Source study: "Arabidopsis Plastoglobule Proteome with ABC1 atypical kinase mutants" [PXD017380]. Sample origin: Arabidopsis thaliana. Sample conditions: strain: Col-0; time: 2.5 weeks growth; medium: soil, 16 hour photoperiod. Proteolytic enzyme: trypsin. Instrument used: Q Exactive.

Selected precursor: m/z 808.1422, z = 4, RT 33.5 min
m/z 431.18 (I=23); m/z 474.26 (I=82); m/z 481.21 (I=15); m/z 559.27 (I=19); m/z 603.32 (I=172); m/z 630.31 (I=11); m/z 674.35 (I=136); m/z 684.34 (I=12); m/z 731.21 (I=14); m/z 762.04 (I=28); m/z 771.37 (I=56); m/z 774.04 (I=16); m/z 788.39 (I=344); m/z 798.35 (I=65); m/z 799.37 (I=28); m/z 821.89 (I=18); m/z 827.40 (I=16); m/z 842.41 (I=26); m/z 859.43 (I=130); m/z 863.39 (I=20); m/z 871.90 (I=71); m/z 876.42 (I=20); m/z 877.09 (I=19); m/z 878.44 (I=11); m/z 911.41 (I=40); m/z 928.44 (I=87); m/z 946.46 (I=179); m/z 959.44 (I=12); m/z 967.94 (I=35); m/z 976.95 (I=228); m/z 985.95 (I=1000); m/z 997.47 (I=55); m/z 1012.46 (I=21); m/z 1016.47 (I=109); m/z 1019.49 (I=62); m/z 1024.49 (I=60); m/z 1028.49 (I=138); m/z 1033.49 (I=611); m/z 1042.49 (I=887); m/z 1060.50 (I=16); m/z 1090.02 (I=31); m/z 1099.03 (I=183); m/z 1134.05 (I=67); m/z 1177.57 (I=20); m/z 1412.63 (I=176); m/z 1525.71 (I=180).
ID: EAETKPSSETLSTEHDLDLISSANAEEVAR
Probability correct: 0.99
Modified residues: none
Chemical formula: C133H217N37O56
Calculated mass: 3228.5270 Da
Error: +3.9 ppm
Intensity explained: 82%
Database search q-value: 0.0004
Matched peaks:
m/z 431.18 (I=23) [b4]; m/z 474.26 (I=82) [y4]; m/z 481.21 (I=15) [int(HDLD)]; m/z 559.27 (I=19) [b5]; m/z 603.32 (I=172) [y5]; m/z 630.31 (I=11) [?]; m/z 674.35 (I=136) [y6]; m/z 684.34 (I=12) [?]; m/z 731.21 (I=14) [?]; m/z 762.04 (I=28) [b21^3]; m/z 771.37 (I=56) [y7-17]; m/z 774.04 (I=16) [?]; m/z 788.39 (I=344) [y7]; m/z 798.35 (I=65) [?]; m/z 799.37 (I=28) [?]; m/z 821.89 (I=18) [?]; m/z 827.40 (I=16) [?]; m/z 842.41 (I=26) [y8-17]; m/z 859.43 (I=130) [y8]; m/z 863.39 (I=20) [b16-17^2]; m/z 871.90 (I=71) [b16^2]; m/z 876.42 (I=20) [b25^3]; m/z 877.09 (I=19) [?]; m/z 878.44 (I=11) [?]; m/z 911.41 (I=40) [?]; m/z 928.44 (I=87) [b17^2]; m/z 946.46 (I=179) [y9]; m/z 959.44 (I=12) [b9]; m/z 967.94 (I=35) [?]; m/z 976.95 (I=228) [b18-18^2]; m/z 985.95 (I=1000) [b18^2]; m/z 997.47 (I=55) [?]; m/z 1012.46 (I=21) [?]; m/z 1016.47 (I=109) [y10-17]; m/z 1019.49 (I=62) [?]; m/z 1024.49 (I=60) [?]; m/z 1028.49 (I=138) [?]; m/z 1033.49 (I=611) [y10]; m/z 1042.49 (I=887) [b19^2]; m/z 1060.50 (I=16) [b10]; m/z 1090.02 (I=31) [b20-18^2]; m/z 1099.03 (I=183) [b20^2]; m/z 1134.05 (I=67) [b21-17^2]; m/z 1177.57 (I=20) [b22-17^2]; m/z 1412.63 (I=176) [?]; m/z 1525.71 (I=180) [?].